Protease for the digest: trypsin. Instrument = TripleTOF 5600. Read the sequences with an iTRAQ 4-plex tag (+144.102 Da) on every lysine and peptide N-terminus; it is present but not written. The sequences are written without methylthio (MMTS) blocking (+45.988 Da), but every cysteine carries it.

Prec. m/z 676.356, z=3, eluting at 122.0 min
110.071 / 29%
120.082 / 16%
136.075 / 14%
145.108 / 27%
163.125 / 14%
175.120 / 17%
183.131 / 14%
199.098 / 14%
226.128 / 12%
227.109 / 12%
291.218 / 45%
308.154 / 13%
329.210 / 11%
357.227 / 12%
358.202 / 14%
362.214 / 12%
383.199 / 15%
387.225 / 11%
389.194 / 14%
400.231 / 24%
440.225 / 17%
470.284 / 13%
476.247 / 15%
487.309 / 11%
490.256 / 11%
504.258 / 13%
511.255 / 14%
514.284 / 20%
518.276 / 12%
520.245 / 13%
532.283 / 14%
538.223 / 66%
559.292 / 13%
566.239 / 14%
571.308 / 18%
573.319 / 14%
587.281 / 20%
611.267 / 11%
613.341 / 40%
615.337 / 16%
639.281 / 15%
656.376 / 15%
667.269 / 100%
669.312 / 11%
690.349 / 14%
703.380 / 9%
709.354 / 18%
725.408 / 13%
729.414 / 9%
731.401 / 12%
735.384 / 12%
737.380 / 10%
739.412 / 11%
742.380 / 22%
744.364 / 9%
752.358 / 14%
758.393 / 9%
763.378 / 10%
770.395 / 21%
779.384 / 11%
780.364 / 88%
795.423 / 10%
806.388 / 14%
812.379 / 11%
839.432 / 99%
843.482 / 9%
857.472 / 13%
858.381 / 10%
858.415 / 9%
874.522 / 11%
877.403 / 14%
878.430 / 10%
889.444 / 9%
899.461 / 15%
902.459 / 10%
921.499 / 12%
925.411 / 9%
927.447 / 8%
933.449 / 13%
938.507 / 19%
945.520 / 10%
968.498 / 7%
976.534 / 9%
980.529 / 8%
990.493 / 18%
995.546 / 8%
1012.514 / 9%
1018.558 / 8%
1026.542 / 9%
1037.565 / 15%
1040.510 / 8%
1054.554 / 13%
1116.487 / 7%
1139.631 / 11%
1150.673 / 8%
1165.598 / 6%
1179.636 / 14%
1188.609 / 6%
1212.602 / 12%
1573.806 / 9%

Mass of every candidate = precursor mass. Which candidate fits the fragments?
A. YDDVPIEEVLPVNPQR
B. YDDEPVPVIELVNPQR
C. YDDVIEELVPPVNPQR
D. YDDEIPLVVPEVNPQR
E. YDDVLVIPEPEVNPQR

YDDEIPLVVPEVNPQR, option D. b and y ion matches: 4 for A, 5 for B, 4 for C, 14 for D and 8 for E.

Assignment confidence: high, 99%
Assigned peaks: imm(Y) (136.08), whole tag (145.11), y(1) (175.12), y(3)-NH3 (383.20), y(3) (400.23), b(3) (538.22), y(5) (613.34), b(4) (667.27), y(6) (742.38), a(5) (752.36), b(5) (780.36), y(7) (839.43), b(6) (877.40), y(8) (938.51), b(7) (990.49), y(9) (1037.57), y(10) (1150.67), b(9) (1188.61)